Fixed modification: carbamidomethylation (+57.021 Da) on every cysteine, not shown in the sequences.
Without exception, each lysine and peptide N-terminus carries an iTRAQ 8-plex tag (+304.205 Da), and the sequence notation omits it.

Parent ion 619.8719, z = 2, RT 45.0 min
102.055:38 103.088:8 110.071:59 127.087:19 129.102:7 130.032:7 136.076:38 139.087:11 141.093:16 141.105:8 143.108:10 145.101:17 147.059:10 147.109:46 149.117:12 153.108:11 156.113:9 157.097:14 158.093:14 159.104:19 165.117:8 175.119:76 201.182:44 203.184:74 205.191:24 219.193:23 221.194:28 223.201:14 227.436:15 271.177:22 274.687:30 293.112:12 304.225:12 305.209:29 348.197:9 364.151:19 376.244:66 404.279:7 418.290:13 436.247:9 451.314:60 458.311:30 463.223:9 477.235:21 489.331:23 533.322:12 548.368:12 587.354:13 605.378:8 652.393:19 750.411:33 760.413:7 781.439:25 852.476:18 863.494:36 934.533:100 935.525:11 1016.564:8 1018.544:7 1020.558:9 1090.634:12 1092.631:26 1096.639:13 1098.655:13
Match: AIYEAVLR
Match confidence: secure
Mods: only the fixed ones
Elemental formula: C50[13C]7H95N14[15N]O15
Monoisotopic mass: 1237.7337 Da
Error: -3.6 ppm
Bonds covered: 6 of 7
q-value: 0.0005
Order taken from the database: V6-L7
Identified fragments: 102.06 is imm E, 136.08 is imm Y, 158.09 is y1-NH3, 175.12 is y1, 271.18 is y2-NH3, 305.21 is cleaved tag, 364.15 is internal YEA, 376.24 is b1, 458.31 is y4, 477.24 is internal IYEA, 489.33 is b2, 587.35 is y5, 652.39 is b3, 750.41 is y6, 781.44 is b4, 852.48 is b5, 863.49 is y7

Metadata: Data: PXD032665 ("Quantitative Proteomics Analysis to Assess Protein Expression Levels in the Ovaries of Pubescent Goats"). The origin of the sample is Capra hircus. Sample details: strain: Anhui white goat; material: ovary; itraq mix: prepubertal and pubertal ovaries. The peptides result from digestion with trypsin. The data come from Q Exactive HF.